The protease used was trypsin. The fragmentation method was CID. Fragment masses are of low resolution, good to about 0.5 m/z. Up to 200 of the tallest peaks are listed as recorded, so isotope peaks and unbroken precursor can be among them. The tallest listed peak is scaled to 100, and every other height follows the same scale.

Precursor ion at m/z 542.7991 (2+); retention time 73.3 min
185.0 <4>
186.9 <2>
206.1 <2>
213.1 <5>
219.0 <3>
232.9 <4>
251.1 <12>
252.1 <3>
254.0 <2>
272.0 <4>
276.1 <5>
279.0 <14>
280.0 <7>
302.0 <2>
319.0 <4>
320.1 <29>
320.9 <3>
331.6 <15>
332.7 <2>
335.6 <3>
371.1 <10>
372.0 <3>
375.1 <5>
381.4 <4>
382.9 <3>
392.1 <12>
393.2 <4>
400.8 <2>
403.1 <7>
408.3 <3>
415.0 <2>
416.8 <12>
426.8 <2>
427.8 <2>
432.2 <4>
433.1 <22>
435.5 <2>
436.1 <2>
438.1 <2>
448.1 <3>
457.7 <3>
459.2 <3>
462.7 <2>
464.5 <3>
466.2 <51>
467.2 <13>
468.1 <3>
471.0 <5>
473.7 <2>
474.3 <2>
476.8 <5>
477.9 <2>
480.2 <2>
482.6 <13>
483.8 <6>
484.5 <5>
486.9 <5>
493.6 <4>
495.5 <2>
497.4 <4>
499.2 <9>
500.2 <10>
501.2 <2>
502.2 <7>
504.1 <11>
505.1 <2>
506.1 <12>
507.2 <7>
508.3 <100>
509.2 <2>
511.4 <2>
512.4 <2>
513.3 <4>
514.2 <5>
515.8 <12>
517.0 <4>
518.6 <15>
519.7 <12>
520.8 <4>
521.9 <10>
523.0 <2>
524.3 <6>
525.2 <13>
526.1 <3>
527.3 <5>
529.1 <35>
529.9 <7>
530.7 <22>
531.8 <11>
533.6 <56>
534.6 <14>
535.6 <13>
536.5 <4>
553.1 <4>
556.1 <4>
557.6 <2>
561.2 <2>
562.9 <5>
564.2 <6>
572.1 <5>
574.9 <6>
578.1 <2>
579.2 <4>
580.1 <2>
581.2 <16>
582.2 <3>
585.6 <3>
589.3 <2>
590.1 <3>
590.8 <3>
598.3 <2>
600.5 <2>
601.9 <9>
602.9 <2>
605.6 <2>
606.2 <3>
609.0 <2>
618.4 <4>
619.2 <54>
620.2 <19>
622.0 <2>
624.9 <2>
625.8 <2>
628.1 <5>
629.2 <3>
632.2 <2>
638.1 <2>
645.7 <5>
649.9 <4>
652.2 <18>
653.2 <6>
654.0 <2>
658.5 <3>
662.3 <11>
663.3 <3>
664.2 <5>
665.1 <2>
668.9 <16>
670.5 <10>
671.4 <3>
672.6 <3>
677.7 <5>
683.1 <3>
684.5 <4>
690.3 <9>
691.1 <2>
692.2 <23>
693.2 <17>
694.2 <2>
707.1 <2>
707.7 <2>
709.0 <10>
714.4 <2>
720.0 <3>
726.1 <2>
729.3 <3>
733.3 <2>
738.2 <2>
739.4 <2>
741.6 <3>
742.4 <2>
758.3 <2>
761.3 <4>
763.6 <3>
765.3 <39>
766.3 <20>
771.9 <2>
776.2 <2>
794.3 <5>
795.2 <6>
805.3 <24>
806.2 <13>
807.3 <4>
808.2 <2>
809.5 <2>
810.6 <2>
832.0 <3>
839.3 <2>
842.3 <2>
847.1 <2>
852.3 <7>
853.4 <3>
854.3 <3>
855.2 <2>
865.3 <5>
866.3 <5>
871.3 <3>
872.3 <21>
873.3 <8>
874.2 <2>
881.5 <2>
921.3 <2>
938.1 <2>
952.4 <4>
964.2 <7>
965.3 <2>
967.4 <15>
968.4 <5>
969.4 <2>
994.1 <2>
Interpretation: VLPGVDALSN[+0.9840]V
ID confidence: 98%
Could also be: none in contention
Modifications: deamidation on N10; Theoretical neutral mass: 1083.5812 Da; Precursor mass error: +2.3 ppm; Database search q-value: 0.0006; Measured neutral mass: 1083.584 Da
Identified fragments:
* 232.9 = y2
* 320.1 = y3
* 433.1 = y4
* 504.1 = y5
* 619.2 = y6
* 872.3 = y9
* 213.1 = b2
* 466.2 = b5
* 581.2 = b6
* 652.2 = b7
* 765.3 = b8
* 967.4 = b10
* 448.1 = b5-H2O
* 533.6 = parent-H2O++
* 467.2 = b5 isotope
* 505.1 = y5 isotope
* 582.2 = b6 isotope
* 620.2 = y6 isotope
* 653.2 = b7 isotope
* 766.3 = b8 isotope
* 873.3 = y9 isotope